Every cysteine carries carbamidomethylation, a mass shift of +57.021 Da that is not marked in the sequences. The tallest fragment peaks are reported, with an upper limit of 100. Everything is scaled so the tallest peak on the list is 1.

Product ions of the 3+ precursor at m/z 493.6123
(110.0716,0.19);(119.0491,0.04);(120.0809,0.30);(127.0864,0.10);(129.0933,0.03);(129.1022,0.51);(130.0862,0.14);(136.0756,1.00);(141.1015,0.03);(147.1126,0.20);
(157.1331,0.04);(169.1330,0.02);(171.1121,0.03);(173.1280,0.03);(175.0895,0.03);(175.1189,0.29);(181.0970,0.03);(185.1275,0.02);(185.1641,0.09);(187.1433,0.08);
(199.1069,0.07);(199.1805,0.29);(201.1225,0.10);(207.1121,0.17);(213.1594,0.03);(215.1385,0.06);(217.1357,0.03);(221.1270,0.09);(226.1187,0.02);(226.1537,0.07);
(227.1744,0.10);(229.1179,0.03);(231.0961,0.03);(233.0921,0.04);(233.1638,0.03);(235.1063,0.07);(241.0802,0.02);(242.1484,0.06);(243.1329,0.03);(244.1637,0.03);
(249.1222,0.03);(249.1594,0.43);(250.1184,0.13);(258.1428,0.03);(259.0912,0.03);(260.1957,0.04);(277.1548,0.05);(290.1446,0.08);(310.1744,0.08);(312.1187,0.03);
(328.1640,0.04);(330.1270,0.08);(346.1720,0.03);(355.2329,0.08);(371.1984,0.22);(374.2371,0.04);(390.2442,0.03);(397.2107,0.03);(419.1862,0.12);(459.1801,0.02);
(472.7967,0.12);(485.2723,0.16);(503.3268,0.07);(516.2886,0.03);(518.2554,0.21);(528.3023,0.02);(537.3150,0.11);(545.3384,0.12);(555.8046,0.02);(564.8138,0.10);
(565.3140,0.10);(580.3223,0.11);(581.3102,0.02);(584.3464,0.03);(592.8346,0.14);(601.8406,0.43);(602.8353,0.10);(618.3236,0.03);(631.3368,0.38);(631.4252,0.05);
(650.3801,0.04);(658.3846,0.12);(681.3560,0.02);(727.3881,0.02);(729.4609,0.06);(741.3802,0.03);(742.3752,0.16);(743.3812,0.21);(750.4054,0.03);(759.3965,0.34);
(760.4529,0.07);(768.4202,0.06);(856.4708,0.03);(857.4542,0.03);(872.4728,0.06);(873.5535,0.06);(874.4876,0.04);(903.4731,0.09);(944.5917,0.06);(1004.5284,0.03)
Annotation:
  175.12 y1
  390.24 y3
  503.33 y4
  631.43 y5
  760.45 y6
  873.55 y7
  944.59 y8
  472.80 y8^2
  537.32 y9^2
  601.84 y10^2
  658.38 y11^2
  277.15 b2
  592.83 y10-18^2
  249.16 a2
  312.12 internal EEA-18
  330.13 internal EEA
  136.08 imm. Y
ID: YIEEAIEKLSKR - 0.99
Modified residues: none
Chemical formula: C66H111N17O21
Theoretical neutral mass: 1477.8140 Da
Mass error: +0.7 ppm
Explained intensity: 31%
Backbone bonds with an ion: 10 of 11
Protein match: Glutamine synthetase (GLUL, P15104)
Position in protein: 269-280
Taxon: Homo sapiens

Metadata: The sample is from Homo sapiens. Digestion was done with trypsin. These are HCD spectra.